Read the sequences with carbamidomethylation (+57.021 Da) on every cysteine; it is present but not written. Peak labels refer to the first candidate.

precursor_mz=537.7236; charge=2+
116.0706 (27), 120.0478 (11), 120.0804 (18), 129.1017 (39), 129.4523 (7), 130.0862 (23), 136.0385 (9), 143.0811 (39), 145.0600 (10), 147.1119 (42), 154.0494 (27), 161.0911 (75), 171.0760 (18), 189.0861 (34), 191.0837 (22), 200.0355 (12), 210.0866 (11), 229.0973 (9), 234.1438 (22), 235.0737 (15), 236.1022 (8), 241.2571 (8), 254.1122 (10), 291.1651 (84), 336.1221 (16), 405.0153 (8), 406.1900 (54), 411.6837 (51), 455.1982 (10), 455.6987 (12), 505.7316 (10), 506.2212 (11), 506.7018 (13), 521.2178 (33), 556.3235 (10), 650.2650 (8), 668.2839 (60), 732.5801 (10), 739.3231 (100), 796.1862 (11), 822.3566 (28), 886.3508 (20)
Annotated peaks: 120.0804 Imm-F, 129.1017 y1-H2O, 130.0862 y1-NH3, 145.0600 internal GS, 147.1119 y1, 161.0911 a2, 171.0760 b2-H2O, 189.0861 b2, 234.1438 y2, 235.0737 internal SM[Oxidation], 291.1651 y3, 336.1221 b3, 406.1900 y4, 521.2178 y5, 668.2839 y6, 739.3231 y7, 822.3566 y8-CH4SO, 886.3508 y8
Possible identities:
1. TSM[Oxidation]AFDDGSK | high
Mods: oxidation on M3 | Calculated monoisotopic mass: 1073.4335 Da | Error: -0.8 ppm | Backbone bonds with an ion: 8 of 9 | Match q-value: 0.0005 | Precursor neutral mass: 1073.433 Da | Residues whose order the peaks leave open: T1-S2

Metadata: Peptides were produced with trypsin as the protease. Acquisition: HCD on Q Exactive.